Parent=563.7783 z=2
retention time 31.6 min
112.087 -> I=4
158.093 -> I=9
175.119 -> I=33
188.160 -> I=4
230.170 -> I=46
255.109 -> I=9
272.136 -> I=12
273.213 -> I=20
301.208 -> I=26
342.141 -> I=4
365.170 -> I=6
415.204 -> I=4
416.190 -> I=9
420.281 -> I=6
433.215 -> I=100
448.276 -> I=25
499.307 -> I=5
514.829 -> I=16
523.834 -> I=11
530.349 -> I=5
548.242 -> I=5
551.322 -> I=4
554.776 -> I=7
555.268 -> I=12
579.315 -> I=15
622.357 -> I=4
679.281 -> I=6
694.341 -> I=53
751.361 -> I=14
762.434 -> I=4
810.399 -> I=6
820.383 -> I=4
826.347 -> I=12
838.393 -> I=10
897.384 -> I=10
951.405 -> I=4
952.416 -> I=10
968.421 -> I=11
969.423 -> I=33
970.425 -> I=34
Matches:
- (tmt)-AFMDGSNR | 99%
Theoretical neutral mass: 1125.5440 Da
Precursor error: -1.7 ppm
Share of listed intensity explained: 72%
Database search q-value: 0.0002
Annotation:
- 112.087: imm R-NH3
- 158.093: y1-NH3+
- 175.119: y1+
- 230.170: whole tag
- 272.136: y2-NH3+
- 273.213: a1+
- 301.208: b1+
- 415.204: y4-H2O+
- 416.190: y4-NH3+
- 420.281: a2+
- 433.215: y4+
- 448.276: b2+
- 548.242: y5+
- 551.322: a3+
- 554.776: prec-H2O++
- 555.268: prec-NH3++
- 579.315: b3+
- 679.281: y6+
- 694.341: b4+
- 751.361: b5+
- 810.399: a6+
- 820.383: b6-H2O+
- 826.347: y7+
- 838.393: b6+

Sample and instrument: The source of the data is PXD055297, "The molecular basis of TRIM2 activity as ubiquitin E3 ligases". Species in the dataset: Homo sapiens and Mus musculus. The sample: method: TMT isobaric labelling, high pH reversed-phase fractionation, nanoLC-MS/MS DDA; fraction: fraction 10. Peptides were produced with trypsin as the protease. Fragmentation by HCD.